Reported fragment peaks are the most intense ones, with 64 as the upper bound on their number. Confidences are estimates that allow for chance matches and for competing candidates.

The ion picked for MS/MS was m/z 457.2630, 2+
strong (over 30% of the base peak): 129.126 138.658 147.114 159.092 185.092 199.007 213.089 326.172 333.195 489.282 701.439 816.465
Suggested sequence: PDLVGVWK
Confidence in the match: firm, 99%
Precursor mass error: +5.0 ppm
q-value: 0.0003
Order not fixed by the main ion series: G5-V6
Assignments:
y1+	147.11
immonium W	159.09
a2+	185.09
b2+	213.09
b3+	326.17
y2+	333.20
y4+	489.28
y6+	701.44
y7+	816.47

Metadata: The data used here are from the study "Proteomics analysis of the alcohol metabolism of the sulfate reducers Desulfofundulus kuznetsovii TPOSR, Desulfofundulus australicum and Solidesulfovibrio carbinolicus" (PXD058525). The sample: material: cells; genotype: wild type; treatment: electron donor: ethanol; dose: 20 mM; medium: sulfate basal medium with cobalt and vitamin B12; time: mid-exponential phase. Digest: trypsin. The fragmentation method was HCD, and the measurements were made on Orbitrap Exploris 480.